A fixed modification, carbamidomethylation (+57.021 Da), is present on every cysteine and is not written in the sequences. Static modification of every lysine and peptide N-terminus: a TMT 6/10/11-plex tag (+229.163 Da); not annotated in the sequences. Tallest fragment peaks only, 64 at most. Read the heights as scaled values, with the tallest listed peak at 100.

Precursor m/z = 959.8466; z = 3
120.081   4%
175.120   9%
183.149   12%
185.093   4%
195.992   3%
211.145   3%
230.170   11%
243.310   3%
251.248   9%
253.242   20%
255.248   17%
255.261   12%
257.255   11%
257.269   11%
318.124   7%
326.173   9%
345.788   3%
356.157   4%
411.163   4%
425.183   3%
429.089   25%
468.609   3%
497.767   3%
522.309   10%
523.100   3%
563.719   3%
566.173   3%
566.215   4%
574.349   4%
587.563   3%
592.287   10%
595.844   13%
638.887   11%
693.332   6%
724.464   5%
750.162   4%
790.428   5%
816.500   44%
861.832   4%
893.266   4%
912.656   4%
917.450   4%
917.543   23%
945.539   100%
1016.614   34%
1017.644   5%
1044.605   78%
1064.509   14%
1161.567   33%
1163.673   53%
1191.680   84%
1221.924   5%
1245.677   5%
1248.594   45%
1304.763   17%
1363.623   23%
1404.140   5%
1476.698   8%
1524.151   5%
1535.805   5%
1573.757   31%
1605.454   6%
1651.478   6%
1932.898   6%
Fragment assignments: 175.120 [y1 +R] | 592.287 [y5] | 693.332 [y6 +T] | 1064.509 [y10] | 1161.567 [y11 +P] | 1248.594 [y12 +S] | 1363.623 [y13 +D] | 1476.698 [y14 +L] | 1573.757 [y15 +P] | 917.450 [y17²⁺ +FL] | 816.500 [b3 +NKD] | 945.539 [b4 +E] | 1044.605 [b5 +V] | 1191.680 [b6 +F] | 1304.763 [b7 +L] | 318.124 [y2-NH3] | 917.543 [a4] | 1016.614 [a5] | 1163.673 [a6] | 183.149 [internal LP-CO] | 185.093 [internal SP] | 211.145 [internal LP] | 326.173 [internal PLD] | 356.157 [internal PSGN] | 120.081 [imm F] | 230.170 [intact tag]
Sequences that fit:
* NKDEVFLPLDSPSGNITGTVCR (confidence 0.99)
Mods: only the fixed ones | Theoretical neutral mass: 2876.5108 Da | Precursor error: +2.5 ppm | Intensity explained: 72% | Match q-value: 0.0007 | Peptide ends: one end was not made by the enzyme | Order taken from the database: N1-D3, S13-I16, G18-C21

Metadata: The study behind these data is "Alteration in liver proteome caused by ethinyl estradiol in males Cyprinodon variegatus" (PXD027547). The origin of the sample is Cyprinodon variegatus. Sample conditions: run type: fraction series; material: liver; sex: male; TMT mix: 5 ethinyl estradiol 100 ng/L pools and 5 solvent control (DMSO) pools; time: 7 days exposure. Protein digestion was performed with trypsin. MS used: LTQ Orbitrap Elite.